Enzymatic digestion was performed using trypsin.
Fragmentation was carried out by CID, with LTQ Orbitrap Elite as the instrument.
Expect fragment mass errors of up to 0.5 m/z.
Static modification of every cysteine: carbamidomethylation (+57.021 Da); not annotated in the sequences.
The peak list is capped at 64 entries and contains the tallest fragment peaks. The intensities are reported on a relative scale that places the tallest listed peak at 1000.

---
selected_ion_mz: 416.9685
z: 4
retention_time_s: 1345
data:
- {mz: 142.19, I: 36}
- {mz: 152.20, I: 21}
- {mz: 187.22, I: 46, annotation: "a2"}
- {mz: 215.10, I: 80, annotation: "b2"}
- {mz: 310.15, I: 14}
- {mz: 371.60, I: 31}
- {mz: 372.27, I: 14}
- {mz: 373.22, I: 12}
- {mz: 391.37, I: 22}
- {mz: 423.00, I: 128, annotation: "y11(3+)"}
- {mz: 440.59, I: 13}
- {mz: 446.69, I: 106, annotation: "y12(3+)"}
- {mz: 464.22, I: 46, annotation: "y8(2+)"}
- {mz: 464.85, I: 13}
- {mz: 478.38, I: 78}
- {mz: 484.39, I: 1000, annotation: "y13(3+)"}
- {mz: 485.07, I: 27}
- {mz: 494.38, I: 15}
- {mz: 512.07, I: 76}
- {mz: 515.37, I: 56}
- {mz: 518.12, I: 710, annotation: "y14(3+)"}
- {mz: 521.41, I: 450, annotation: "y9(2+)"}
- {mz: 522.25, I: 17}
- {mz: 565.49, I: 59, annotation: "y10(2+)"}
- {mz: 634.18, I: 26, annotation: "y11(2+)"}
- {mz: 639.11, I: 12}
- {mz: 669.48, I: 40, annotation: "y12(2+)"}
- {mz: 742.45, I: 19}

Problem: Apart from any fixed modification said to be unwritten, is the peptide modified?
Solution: No, nothing to report.

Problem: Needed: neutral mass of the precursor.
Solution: With 1.00728 as the proton mass, (m/z − 1.00728) × 4 = 1663.845 Da.

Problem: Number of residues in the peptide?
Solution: 15 amino acid residues.

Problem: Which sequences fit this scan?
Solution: LTLAHSDGKPDAFHR
Confidence: 99%

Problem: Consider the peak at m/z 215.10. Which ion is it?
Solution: The peak at m/z 215.10 belongs to b2, i.e. the first 2 residues (LT), charge 1+.

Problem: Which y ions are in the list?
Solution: y8, y9, y10, y11, y12, y13 and y14.

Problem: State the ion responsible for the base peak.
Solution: That peak, m/z 484.39, is y13(3+): the last 13 residues (LAHSDGKPDAFHR), charge 3+.